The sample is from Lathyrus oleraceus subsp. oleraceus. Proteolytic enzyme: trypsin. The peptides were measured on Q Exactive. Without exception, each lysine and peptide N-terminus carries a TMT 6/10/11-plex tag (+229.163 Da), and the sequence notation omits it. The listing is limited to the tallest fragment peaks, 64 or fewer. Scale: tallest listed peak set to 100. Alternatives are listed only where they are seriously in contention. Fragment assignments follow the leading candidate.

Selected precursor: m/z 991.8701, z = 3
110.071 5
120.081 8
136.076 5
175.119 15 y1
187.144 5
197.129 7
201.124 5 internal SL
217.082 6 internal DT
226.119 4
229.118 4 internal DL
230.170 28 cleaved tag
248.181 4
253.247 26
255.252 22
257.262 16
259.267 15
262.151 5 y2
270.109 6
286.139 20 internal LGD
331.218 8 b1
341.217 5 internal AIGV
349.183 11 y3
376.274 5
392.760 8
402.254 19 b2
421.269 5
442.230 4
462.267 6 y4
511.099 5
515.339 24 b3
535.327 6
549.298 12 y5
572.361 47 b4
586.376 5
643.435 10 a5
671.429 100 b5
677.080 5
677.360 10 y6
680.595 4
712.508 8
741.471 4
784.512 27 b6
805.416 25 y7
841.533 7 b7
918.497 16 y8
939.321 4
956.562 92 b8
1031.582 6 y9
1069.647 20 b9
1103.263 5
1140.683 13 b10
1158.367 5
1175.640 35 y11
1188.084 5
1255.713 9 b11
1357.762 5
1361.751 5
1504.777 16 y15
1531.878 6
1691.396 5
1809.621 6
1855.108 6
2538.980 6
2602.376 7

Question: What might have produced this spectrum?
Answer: TAIGVLGDLADTLGSNAGSLIQQSLSSR
How sure: confident

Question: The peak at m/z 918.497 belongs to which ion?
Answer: At m/z 918.497 the ion is y8, which denotes the last 8 residues (IQQSLSSR), charge 1+.

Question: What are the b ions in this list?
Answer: b1, b2, b3, b4, b5, b6, b7, b8, b9, b10 and b11.